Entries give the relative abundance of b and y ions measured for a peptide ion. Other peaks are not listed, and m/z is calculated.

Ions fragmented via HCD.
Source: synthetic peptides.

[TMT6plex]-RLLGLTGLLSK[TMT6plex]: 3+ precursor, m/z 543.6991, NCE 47
193.639 = 11% = b(1) 2+
250.181 = 3% = b(2) 2+
306.723 = 3% = b(3) 2+
335.234 = 18% = b(4) 2+
376.276 = 33% = y(1)
386.271 = 11% = b(1)
391.776 = 8% = b(5) 2+
442.300 = 12% = b(6) 2+
463.308 = 100% = y(2)
470.811 = 29% = b(7) 2+
499.355 = 2% = b(2)
527.353 = 7% = b(8) 2+
576.392 = 42% = y(3)
612.439 = 3% = b(3)
669.461 = 13% = b(4)
689.476 = 4% = y(4)
746.497 = 9% = y(5)
782.545 = 4% = b(5)
847.545 = 3% = y(6)
883.593 = 3% = b(6)
940.614 = 15% = b(7)
1053.698 = 4% = b(8)

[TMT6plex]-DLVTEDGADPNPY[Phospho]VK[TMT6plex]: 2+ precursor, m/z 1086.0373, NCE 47
345.197 = 100% = b(1)
376.276 = 25% = y(1)
458.281 = 40% = b(2)
475.344 = 7% = y(2)
557.350 = 16% = b(3)
658.397 = 4% = b(4)
718.374 = 1% = y(3)
787.440 = 2% = b(5)
815.427 = 5% = y(4)
902.467 = 3% = b(6)
959.488 = 2% = b(7)
1145.552 = 1% = b(9)

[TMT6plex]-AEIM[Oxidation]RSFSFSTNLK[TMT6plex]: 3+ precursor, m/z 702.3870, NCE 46
301.207 = 50% = b(1)
302.205 = 6% = y(3) 2+
376.276 = 98% = y(1)
430.250 = 100% = b(2)
489.360 = 33% = y(2)
543.334 = 53% = b(3)
603.403 = 27% = y(3)
690.369 = 4% = b(4)
704.450 = 17% = y(4)
708.396 = 6% = y(10) 2+
791.482 = 22% = y(5)
933.503 = 3% = b(6)
938.551 = 11% = y(6)
1025.583 = 8% = y(7)
1172.651 = 5% = y(8)
1259.683 = 5% = y(9)
1314.671 = 3% = b(9)
1729.878 = 5% = b(13)

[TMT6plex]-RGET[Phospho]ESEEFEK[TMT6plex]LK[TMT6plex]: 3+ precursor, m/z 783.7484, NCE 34
376.276 = 100% = y(1)
386.271 = 47% = b(1)
423.812 = 64% = y(3) 2+
443.293 = 7% = b(2)
488.334 = 13% = y(4) 2+
489.360 = 35% = y(2)
561.868 = 51% = y(5) 2+
572.335 = 35% = b(3)
626.389 = 37% = y(6) 2+
690.911 = 8% = y(7) 2+
734.427 = 81% = y(8) 2+
798.948 = 59% = y(9) 2+
846.618 = 16% = y(3)
889.455 = 6% = y(10) 2+
975.660 = 10% = y(4)
982.487 = 10% = y(12) 2+

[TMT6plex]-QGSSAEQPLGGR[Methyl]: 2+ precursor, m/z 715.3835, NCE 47
189.135 = 100% = y(1)
246.156 = 7% = y(2)
303.178 = 21% = y(3)
358.229 = 78% = b(1)
415.250 = 31% = b(2)
416.262 = 9% = y(4)
502.282 = 41% = b(3)
513.314 = 51% = y(5)
589.314 = 74% = b(4)
641.373 = 27% = y(6)
660.351 = 87% = b(5)
770.416 = 8% = y(7)
789.394 = 99% = b(6)
917.453 = 45% = b(7)
1072.538 = 18% = y(11)

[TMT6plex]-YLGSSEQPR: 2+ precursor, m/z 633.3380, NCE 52
175.119 = 65% = y(1)
265.140 = 2% = y(4) 2+
272.172 = 59% = y(2)
393.234 = 100% = b(1)
400.230 = 19% = y(3)
506.318 = 31% = b(2)
529.273 = 4% = y(4)
563.339 = 32% = b(3)
616.305 = 3% = y(5)
650.371 = 28% = b(4)
703.337 = 1% = y(6)
737.403 = 12% = b(5)
760.358 = 7% = y(7)
866.446 = 3% = b(6)
873.442 = 4% = y(8)

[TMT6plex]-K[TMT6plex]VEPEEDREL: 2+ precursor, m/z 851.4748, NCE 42
417.246 = 100% = y(3)
521.321 = 18% = b(5) 2+
532.273 = 39% = y(4)
585.842 = 11% = b(6) 2+
587.428 = 63% = b(1)
643.356 = 29% = b(7) 2+
661.315 = 20% = y(5)
686.497 = 21% = b(2)
721.406 = 16% = b(8) 2+
785.927 = 8% = b(9) 2+
815.539 = 45% = b(3)
887.411 = 70% = y(7)
1016.453 = 6% = y(8)
1041.635 = 9% = b(5)
1115.521 = 14% = y(9)
1170.677 = 8% = b(6)
1285.704 = 13% = b(7)

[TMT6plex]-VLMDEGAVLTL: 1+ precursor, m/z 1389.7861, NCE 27
329.239 = 10% = b(1)
442.323 = 13% = b(2)
573.363 = 14% = b(3)
688.390 = 37% = b(4)
817.430 = 27% = y(8)
874.454 = 13% = b(6)
945.491 = 61% = b(7)
1044.560 = 100% = b(8)
1061.555 = 2% = y(10)
1157.644 = 79% = b(9)
1258.691 = 37% = b(10)

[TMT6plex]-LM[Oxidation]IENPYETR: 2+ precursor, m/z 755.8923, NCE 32
175.119 = 37% = y(1)
276.167 = 100% = y(2)
343.254 = 55% = b(1)
405.209 = 4% = y(3)
490.290 = 13% = b(2)
568.273 = 2% = y(4)
603.374 = 8% = b(3)
665.325 = 23% = y(5)
732.416 = 15% = b(4)
779.368 = 32% = y(6)
846.459 = 41% = b(5)
908.411 = 20% = y(7)
1021.495 = 20% = y(8)
1106.575 = 13% = b(7)
1168.530 = 10% = y(9)
1235.618 = 17% = b(8)
1336.666 = 4% = b(9)